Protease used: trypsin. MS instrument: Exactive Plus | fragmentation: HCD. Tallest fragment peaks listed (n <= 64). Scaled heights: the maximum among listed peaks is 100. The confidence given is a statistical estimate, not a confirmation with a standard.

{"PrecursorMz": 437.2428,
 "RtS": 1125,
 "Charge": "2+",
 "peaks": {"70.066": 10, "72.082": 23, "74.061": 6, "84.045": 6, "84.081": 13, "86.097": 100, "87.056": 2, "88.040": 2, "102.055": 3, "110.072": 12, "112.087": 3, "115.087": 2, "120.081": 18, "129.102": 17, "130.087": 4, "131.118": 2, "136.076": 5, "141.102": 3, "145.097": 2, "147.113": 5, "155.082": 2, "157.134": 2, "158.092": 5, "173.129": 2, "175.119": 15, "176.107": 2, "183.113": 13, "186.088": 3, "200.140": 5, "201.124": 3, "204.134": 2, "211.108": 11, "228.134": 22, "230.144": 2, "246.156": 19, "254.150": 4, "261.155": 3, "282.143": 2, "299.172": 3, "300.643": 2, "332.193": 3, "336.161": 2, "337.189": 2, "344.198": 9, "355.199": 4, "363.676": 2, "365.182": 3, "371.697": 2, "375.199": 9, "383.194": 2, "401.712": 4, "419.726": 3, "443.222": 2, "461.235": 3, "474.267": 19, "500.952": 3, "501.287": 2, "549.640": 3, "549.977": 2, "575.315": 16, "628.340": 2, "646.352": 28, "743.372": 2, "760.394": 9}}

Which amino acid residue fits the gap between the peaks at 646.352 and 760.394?
A residue mass of 114.043, that of asparagine (N), matches the observed gap of 114.042.

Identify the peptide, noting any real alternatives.
LNATVEAR, 0.99

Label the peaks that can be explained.
- imm. V, 72.082
- imm. T, 74.061
- imm. E-H2O, 84.045
- imm. L/I, 86.097
- imm. N, 87.056
- imm. E, 102.055
- imm. R-NH3, 112.087
- y1-NH3, 158.092
- internal TV-CO, 173.129
- y1, 175.119
- internal TV-H2O, 183.113
- internal NA, 186.088
- a2, 200.140
- internal TV, 201.124
- b2-NH3, 211.108
- b2, 228.134
- y2, 246.156
- b3-NH3, 282.143
- b3, 299.172
- y7-H2O^2+, 371.697
- y3, 375.199
- b4-NH3, 383.194
- y4, 474.267
- y5, 575.315
- y6, 646.352
- y7-NH3, 743.372
- y7, 760.394

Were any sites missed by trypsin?
Zero missed sites.